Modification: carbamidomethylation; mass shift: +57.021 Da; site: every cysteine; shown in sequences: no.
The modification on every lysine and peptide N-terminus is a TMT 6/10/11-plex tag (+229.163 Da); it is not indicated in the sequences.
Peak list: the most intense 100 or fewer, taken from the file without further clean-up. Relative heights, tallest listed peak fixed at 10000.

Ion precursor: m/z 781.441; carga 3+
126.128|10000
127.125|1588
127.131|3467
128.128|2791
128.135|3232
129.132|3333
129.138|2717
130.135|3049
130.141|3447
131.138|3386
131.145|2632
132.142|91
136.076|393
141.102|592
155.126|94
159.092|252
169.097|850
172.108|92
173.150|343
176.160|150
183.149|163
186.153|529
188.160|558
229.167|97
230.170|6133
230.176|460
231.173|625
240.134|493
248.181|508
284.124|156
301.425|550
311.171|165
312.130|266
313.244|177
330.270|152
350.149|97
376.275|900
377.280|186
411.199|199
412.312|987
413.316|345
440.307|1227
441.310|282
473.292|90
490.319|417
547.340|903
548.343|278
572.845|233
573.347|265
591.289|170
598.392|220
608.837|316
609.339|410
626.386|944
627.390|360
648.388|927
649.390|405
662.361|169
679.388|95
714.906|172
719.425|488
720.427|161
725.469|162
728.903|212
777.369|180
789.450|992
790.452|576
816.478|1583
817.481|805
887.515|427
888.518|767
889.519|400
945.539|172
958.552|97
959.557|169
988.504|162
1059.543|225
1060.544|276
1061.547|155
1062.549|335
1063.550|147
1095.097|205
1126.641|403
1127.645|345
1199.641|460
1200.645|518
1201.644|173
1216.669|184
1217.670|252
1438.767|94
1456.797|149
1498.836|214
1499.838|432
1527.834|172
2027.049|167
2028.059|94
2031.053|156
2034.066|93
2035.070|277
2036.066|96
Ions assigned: y1 376.275 | y2 490.319 | y3 547.340 | y4 648.388 | y5 719.425 | y6 816.478 | y7 887.515 | y8 958.552 | y10 1126.641 | b2 440.307 | b3 626.386 | b4 789.450 | b5 888.518 | b6 945.539 | b8 1216.669 | b8^2+ 608.837 | y2-17 473.292 | b8-17 1199.641 | b11-17 1438.767 | a2 412.312 | a3 598.392 | int. PAA 240.134 | int. DPA 284.124 | int. PAAA 311.171 | Imm-Y 136.076 | Imm-W 159.092 | cleaved tag 230.170 | reporter 126.128 | reporter 127.125 | reporter 127.131 | reporter 128.128 | reporter 128.135 | reporter 129.132 | reporter 129.138 | reporter 130.135 | reporter 130.141 | reporter 131.138 | reporter 131.145 | reporter 13C 132.142 | cleaved tag 13C 231.173 | y1 13C 377.280 | a2 13C 413.316 | b2 13C 441.310 | y3 13C 548.343 | b8^2+ 13C 609.339 | b3 13C 627.390 | y4 13C 649.390 | y5 13C 720.427 | b4 13C 790.452 | y6 13C 817.481 | b5 13C 889.519 | y10 13C 1127.645 | b8-17 13C 1200.645 | b8-17 13C2 1201.644 | b8 13C 1217.670
Putative IDs:
1) PIWYVGRDPAAAPATGNK, probability 0.99
Modifications: only the fixed ones; Formula: C102[13C]8H170N26[15N]2O28; Monoisotopic mass: 2341.2948 Da; Source protein: 2-oxoglutarate dehydrogenase-like, mitochondrial (Ogdhl, E9Q7L0); Protein positions: 987-1004; Taxon: Mus musculus; Observed mass: 2341.301 Da; Residues whose order the peaks leave open: P1-I2, R7-D8, P9-A10

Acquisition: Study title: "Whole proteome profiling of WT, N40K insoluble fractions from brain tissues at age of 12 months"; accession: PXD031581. The sample derives from Mus musculus. The enzyme used for digestion was trypsin. Instrument = Q Exactive HF; fragmentation = HCD.